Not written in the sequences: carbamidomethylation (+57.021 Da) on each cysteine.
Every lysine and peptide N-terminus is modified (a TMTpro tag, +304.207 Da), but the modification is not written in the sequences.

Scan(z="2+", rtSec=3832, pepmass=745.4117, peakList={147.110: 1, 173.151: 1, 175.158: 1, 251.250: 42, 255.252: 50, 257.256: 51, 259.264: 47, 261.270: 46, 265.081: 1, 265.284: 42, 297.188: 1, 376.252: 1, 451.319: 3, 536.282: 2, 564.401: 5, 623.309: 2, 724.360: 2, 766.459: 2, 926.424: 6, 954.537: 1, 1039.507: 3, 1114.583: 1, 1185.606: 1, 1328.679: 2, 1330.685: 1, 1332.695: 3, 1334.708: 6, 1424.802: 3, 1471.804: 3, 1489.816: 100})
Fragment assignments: 451.319 is y1 +K, 564.401 is y2 +L, 766.459 is y4 +SD, 954.537 is y6 +ST, 1114.583 is y7 +C, 376.252 is b1 +A, 536.282 is b2 +C, 623.309 is b3 +S, 724.360 is b4 +T, 926.424 is b6 +SD, 1039.507 is b7 +L, 1489.816 is prec
Hits:
- ACSTSDLK (prob. 0.90)
PTMs: only the fixed ones
Molecular formula: C50[13C]14H110N12[15N]4O21S
Precursor error: -1.0 ppm
Explained intensity: 30%
Backbone bonds with an ion: 6 of 7
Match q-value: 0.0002
Order taken from the database: S5-D6

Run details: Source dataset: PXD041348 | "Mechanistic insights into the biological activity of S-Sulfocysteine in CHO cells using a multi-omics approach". Sample source (organism): Cricetulus griseus. Experimental condition: run type: fraction series; strain: CHO-K1 GS; material: cells; extract: tryptic peptides, high pH reversed-phase fraction; fraction: fraction 2. Digestion was done with trypsin. Spectra were acquired on timsTOF Pro.